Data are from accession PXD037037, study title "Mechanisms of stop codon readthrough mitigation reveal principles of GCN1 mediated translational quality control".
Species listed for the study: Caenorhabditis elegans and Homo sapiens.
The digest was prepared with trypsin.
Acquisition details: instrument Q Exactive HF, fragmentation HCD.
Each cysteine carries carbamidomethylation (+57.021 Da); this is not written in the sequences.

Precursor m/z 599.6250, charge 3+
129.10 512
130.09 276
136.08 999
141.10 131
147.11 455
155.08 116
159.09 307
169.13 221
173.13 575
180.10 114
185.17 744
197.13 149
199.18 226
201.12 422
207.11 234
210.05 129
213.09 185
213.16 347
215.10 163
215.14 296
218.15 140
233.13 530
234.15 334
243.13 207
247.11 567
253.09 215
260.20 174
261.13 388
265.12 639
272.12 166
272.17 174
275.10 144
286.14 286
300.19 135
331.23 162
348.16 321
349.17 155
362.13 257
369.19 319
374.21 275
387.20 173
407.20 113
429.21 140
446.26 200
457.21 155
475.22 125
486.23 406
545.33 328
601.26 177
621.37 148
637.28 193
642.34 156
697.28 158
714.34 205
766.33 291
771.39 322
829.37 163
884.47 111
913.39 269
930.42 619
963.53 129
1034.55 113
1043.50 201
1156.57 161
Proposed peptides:
1. KIDEGVELFEETMEK | 90%
Elemental formula: C78H125N17O29S
Precursor error: -1.0 ppm
Cleavages seen: 7 of 14
Organism: Caenorhabditis elegans
Measured neutral mass: 1795.853 Da
Annotation: 147.11: y1, 407.20: y3, 637.28: y5, 766.33: y6, 913.39: y7, 457.21: y7++, 642.34: b6, 771.39: b7, 884.47: b8, 129.10: y1-H2O, 130.09: y1-NH3
Likely co-fragmented peptide: EYSIM[+15.9949]LITDLDHDSK, charge 3, m/z 599.29; its peaks: 234.15: y2, 349.17: y3, 486.23: y4, 601.26: y5, 714.34: y6, 829.37: y7, 930.42: y8, 1043.50: y9